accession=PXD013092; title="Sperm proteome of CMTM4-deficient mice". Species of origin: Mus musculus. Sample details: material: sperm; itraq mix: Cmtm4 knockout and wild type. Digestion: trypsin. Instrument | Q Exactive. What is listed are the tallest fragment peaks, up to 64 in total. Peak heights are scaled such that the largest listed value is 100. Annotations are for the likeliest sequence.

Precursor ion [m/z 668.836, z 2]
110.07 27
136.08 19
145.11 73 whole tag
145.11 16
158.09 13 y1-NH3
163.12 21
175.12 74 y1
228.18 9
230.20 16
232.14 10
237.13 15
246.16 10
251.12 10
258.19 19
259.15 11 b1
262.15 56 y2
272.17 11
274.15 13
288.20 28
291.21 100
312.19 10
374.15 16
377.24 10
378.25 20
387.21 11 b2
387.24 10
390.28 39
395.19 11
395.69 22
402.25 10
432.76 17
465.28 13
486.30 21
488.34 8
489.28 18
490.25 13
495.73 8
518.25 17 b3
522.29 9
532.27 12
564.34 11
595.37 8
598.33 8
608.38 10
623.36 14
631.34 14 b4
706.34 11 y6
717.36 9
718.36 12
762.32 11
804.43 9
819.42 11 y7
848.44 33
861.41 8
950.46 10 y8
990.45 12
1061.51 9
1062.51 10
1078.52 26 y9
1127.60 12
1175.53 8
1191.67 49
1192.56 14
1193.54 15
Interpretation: (+144.10)-NQMLISEDSR 0.99
Formula: C51[13C]3H93N16[15N]O20S
Intensity explained: 28%
Protein match: Inactive tyrosine-protein kinase 7 (Ptk7, Q8BKG3)
Organism: Mus musculus
Neutral mass: 1335.657 Da